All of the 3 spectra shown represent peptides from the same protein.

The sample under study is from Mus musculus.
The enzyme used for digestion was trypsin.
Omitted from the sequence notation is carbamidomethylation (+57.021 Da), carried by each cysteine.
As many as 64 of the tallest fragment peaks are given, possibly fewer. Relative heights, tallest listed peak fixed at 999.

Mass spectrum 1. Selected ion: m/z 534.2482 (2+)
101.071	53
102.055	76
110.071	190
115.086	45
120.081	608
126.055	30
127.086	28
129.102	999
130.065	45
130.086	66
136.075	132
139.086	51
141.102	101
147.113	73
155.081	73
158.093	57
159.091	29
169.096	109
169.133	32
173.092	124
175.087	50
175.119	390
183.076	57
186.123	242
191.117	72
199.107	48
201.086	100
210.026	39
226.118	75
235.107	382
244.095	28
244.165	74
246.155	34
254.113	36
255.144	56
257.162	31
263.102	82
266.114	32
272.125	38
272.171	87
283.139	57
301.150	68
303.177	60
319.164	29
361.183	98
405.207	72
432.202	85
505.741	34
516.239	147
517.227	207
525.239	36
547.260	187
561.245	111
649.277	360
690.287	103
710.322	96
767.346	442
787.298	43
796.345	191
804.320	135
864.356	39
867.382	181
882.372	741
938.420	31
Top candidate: GKDGYWADR (confident)
Assignments: 136.075 imm. Y, 158.093 y1-NH3, 159.091 imm. W, 169.096 b2-NH3, 175.119 y1, 186.123 b2, 283.139 b3-H2O, 301.150 b3, 361.183 y3, 505.741 y8++, 525.239 precursor-H2O++, 547.260 y4, 690.287 b6-NH3, 710.322 y5, 767.346 y6, 864.356 y7-H2O, 882.372 y7
Probably mixed in: EAAFDETER, 2+, precursor 534.24. Ions: 201.086 b2, 272.125 b3, 405.207 y3, 649.277 y5, 796.345 y6, 867.382 y7, 938.420 y8

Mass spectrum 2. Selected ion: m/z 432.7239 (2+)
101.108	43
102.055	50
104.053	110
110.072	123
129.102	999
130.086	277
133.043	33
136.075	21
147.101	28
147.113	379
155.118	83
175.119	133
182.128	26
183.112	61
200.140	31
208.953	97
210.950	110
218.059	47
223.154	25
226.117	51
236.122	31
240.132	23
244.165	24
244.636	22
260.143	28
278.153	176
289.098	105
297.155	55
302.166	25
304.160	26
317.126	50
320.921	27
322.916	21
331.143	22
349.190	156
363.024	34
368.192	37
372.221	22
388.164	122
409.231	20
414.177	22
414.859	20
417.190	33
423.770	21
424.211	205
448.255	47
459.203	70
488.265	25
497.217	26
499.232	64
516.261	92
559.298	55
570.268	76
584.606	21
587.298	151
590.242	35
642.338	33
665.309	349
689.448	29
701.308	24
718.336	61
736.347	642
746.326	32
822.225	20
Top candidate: KAGCVAMK (confident)
Assignments: 101.108 a1, 104.053 imm. M, 129.102 y1-H2O, 130.086 y1-NH3, 133.043 imm. C(cam), 147.113 y1, 182.128 b2-H2O, 183.112 b2-NH3, 200.140 b2, 218.059 GC internal, 240.132 b3-NH3, 260.143 y2-H2O, 278.153 y2, 289.098 AGC internal, 317.126 GCV internal, 331.143 CVA internal, 349.190 y3, 388.164 AGCV internal, 417.190 b4, 424.211 precursor-NH3++, 448.255 y4, 488.265 a5, 499.232 b5-NH3, 516.261 b5, 559.298 a6, 570.268 b6-NH3, 587.298 b6, 665.309 y6, 701.308 b7-NH3, 718.336 b7, 736.347 y7

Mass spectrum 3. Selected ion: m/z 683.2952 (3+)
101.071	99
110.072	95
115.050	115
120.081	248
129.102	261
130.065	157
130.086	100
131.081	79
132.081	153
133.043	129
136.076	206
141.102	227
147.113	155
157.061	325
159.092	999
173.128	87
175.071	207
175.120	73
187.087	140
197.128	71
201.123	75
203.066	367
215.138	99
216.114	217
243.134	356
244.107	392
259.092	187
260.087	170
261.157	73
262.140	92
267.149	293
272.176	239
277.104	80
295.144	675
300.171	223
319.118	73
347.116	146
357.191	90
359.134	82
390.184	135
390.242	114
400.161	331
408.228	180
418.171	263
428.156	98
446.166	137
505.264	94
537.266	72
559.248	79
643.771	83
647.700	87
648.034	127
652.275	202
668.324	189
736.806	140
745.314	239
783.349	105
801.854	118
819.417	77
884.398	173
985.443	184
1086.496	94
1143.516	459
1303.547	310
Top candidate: SDGWLWCGTTTDYDKDK (confident)
Assignments: 129.102 y1-H2O, 130.086 y1-NH3, 133.043 imm. C(cam), 136.076 imm. Y, 147.113 y1, 159.092 imm. W, 175.071 a2, 203.066 b2, 216.114 GW-CO internal, 244.107 GW internal, 260.087 b3, 262.140 y2, 272.176 WL-CO internal, 300.171 WL internal, 347.116 WC internal, 357.191 GWL internal, 359.134 DGW internal, 418.171 a4, 428.156 b4-H2O, 446.166 b4, 505.264 y4, 559.248 b5, 643.771 y11-NH3++, 652.275 y11++, 668.324 y5, 736.806 y12-NH3++, 745.314 y12++, 783.349 y6, 801.854 y13++, 884.398 y7, 985.443 y8, 1086.496 y9, 1143.516 y10, 1303.547 y11

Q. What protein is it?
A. Macrophage mannose receptor 1 (Mrc1, Q61830).

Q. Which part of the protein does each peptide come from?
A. SDGWLWCGTTTDYDKDK (188-204), GKDGYWADR (468-476), KAGCVAMK (597-604).

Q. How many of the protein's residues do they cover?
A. Out of 1456 residues, 34; that is 2%.